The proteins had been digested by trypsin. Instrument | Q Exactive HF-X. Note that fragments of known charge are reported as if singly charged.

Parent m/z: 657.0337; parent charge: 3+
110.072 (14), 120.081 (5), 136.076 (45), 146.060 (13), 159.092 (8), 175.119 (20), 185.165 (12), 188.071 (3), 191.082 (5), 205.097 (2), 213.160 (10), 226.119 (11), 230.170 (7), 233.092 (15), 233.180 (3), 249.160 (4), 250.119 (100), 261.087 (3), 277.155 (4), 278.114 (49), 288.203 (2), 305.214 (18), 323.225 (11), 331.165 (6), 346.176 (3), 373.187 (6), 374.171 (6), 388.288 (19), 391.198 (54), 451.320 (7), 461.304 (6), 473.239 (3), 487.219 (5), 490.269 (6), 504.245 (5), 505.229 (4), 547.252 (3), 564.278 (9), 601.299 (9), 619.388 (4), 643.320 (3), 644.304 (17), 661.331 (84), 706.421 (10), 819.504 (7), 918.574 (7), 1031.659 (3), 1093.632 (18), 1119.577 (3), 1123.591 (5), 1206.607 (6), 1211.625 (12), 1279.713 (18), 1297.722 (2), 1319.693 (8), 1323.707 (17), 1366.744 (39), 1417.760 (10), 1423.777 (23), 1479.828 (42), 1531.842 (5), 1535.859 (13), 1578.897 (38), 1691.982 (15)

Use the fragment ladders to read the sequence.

The precursor at m/z 657.0337 with charge 3+ has a neutral mass of 1968.079 Da.

The y series is read from the C-terminus and starts from water plus a proton (19.018):
y1 175.119: +156.101 = R
y 564.278: +389.159 = a gap (residues unknown)
y 661.331: +97.053 = P
y 1093.632: +432.301 = K(+304.21)
y 1279.713: +186.081 = W
y 1366.744: +87.031 = S
y 1479.828: +113.084 = L/I
y 1578.897: +99.069 = V
y 1691.982: +113.085 = L/I
Gap from the last y ion to MH+: 277.10 = maybe N + Y; order not shown

b-ion series, N-terminus onward, starting at 1.007 (a proton):
b2 278.114: +277.107 = maybe N + Y; order not shown
b3 391.198: +113.084 = L/I
b4 490.269: +99.071 = V

Combined: [gap 277.107]LVLSWK[+304.2071]P[gap 389.159]R. These steps give only the mass of each gap. Mass does not tell L from I, so L stands for either.

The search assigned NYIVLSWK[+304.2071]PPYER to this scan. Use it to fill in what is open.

277.107 Da is NY, whose residues add up to 277.106.
389.159 Da is PYE, whose residues add up to 389.159.
Peptide mass: 1968.079 Da (calculated).

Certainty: 99%
Fragment annotation:
136.076: immonium Y
159.092: immonium W
175.119: y1
185.165: internal-IV-CO
213.160: internal-IV
249.160: internal-YI-CO
250.119: a2
261.087: b2-NH3
277.155: internal-YI
278.114: b2
305.214: cleaved tag
373.187: b3-H2O
374.171: b3-NH3
391.198: b3
473.239: b4-NH3
487.219: internal-PPYE
490.269: b4
547.252: y4-NH3
564.278: y4
619.388: internal-WK[+304.2071]
643.320: y5-H2O
644.304: y5-NH3
661.331: y5
706.421: internal-SWK[+304.2071]
819.504: internal-LSWK[+304.2071]
1093.632: y6
1279.713: y7
1366.744: y8
1479.828: y9
1578.897: y10
1691.982: y11